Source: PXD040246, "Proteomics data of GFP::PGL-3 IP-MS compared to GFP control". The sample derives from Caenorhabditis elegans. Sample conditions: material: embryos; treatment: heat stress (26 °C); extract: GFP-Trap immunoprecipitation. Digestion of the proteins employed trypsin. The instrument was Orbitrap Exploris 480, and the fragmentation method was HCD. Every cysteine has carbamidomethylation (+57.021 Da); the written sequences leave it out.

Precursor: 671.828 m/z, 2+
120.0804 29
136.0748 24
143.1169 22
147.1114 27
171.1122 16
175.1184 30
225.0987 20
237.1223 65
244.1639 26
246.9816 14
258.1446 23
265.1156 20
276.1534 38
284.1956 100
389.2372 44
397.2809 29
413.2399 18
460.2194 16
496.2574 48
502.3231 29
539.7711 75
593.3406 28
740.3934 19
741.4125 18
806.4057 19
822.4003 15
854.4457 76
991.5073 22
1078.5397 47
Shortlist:
- TYSHNFSALFR - 99%
Modifications: none
Calculated monoisotopic mass: 1341.6466 Da
Bonds covered: 5 of 10
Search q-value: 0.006
From protein: Nuclear cap-binding protein subunit 1 (ncbp-1, O01763)
Location: 552-562
Protein's organism: Caenorhabditis elegans
Observed mass: 1341.641 Da
Stretches of unproven order: T1-Y2, N5-F6, S7-F10
Annotation:
120.0804,Imm-F
136.0748,Imm-Y
175.1184,y1
225.0987,int SH
237.1223,a2
265.1156,b2
496.2574,y8²⁺
539.7711,y9²⁺
593.3406,y5
854.4457,y7
991.5073,y8
1078.5397,y9